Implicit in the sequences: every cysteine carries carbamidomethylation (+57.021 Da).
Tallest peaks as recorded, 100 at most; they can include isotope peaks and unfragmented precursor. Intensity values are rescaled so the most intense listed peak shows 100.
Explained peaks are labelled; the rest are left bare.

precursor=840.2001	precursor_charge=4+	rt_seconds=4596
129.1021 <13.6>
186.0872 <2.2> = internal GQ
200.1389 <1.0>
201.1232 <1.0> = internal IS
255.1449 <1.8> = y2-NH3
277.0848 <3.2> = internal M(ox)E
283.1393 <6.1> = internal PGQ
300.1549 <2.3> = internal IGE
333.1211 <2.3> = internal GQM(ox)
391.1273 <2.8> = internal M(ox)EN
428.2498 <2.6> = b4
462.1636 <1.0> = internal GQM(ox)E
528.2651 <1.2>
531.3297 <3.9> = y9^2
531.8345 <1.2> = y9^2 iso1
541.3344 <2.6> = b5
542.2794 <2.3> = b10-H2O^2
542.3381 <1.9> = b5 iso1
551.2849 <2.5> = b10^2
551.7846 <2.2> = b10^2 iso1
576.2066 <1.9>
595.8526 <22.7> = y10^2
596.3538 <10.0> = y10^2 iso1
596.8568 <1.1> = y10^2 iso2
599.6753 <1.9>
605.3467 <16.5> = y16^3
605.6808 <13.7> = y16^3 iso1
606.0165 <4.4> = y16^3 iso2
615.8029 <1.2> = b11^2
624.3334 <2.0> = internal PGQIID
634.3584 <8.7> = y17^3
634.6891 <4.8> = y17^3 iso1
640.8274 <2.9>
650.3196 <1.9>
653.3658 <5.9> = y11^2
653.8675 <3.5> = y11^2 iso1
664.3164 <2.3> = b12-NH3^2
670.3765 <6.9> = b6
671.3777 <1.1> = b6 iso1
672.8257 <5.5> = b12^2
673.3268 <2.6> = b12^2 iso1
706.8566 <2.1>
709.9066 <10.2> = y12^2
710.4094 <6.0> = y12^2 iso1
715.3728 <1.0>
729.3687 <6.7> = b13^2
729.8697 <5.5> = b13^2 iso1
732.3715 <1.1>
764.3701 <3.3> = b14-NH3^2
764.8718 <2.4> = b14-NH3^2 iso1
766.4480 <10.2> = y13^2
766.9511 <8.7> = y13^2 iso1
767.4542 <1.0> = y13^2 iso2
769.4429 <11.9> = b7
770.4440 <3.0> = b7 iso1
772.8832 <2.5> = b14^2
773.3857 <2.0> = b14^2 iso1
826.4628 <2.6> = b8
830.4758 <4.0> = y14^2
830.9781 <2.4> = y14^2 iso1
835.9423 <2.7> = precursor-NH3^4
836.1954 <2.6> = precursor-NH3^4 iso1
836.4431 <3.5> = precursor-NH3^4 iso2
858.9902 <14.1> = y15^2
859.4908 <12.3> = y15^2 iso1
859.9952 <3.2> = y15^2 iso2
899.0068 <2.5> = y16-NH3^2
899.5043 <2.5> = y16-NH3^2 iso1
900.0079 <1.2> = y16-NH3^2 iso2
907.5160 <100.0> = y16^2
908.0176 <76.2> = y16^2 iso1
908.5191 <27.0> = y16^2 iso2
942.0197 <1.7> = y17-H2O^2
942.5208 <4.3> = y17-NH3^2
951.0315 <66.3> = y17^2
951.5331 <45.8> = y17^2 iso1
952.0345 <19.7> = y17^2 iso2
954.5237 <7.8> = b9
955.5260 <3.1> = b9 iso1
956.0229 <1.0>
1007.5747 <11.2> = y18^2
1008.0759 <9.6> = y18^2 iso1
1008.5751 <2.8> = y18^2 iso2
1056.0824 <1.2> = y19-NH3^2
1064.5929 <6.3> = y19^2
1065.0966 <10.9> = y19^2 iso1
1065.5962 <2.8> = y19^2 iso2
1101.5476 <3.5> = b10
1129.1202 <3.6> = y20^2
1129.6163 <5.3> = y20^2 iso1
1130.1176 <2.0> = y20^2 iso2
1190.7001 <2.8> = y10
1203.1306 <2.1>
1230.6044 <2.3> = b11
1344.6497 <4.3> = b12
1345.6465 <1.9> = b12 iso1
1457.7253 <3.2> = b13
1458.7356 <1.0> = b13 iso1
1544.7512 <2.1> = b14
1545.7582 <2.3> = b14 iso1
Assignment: KIGELEVGQM(ox)ENISPGQIIDEPIRPVNIPR
Assignment confidence: confident, 99%
Mods: oxidation on M10
Monoisotopic mass: 3356.7762 Da
Explained intensity: 96%
Cleavages seen: 18 of 29
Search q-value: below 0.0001
Source protein: Unconventional myosin-Va (Myo5a, Q99104)
Species: Mus musculus
Order taken from the database: K1-E4, P22-R30

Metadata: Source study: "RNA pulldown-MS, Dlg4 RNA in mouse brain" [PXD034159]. Sample: Mus musculus. Experimental condition: material: brain lysate; extract: RNA pulldown eluate (biotin elution). Proteins were cut into peptides with trypsin. For these measurements the instrument was Q Exactive HF.